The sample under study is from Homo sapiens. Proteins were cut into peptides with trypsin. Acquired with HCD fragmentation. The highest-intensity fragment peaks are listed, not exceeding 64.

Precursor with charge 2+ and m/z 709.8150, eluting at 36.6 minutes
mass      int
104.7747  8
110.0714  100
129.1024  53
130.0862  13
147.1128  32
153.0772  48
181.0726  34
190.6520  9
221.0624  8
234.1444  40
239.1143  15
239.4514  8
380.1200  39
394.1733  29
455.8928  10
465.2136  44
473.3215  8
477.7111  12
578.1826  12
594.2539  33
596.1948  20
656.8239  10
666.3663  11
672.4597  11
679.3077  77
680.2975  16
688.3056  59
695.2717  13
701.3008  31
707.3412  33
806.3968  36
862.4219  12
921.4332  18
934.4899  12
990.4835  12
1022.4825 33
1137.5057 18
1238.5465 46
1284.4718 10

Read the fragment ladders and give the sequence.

The precursor appears at m/z 709.8150 with charge 2+; its neutral mass is 1417.615 Da.

y series, reading in from the C-terminus, initial value water plus a proton (19.018):
y1 147.1128: +128.0950 = K
y2 234.1444: +87.0316 = S
y3 394.1733: +160.0289 = C(+57.02)
y4 465.2136: +71.0403 = A
y5 594.2539: +129.0403 = E
y6 707.3412: +113.0873 = L/I
y7 806.3968: +99.0556 = V
y8 921.4332: +115.0364 = D
y9 1022.4825: +101.0493 = T
y10 1137.5057: +115.0232 = D
y11 1238.5465: +101.0408 = T
Delta (MH+ - last y): 180.08 = H with the terminal +43.01

[+43.0058]-HTDTDVLEAC[+57.0215]SK, calculated mass 1417.614 Da, is the peptide that was matched. Note that the steps do not separate L from I.

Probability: 0.99
Ion assignments:
110.0714 → H immonium
129.1024 → y1-H2O
153.0772 → a1
1238.5465 → y11
465.2136 → y4
234.1444 → y2
806.3968 → y7
181.0726 → b1
1022.4825 → y9
594.2539 → y5
707.3412 → y6
147.1128 → y1
701.3008 → parent-NH3^2+
394.1733 → y3
921.4332 → y8
1137.5057 → y10
130.0862 → y1-NH3
477.7111 → b8^2+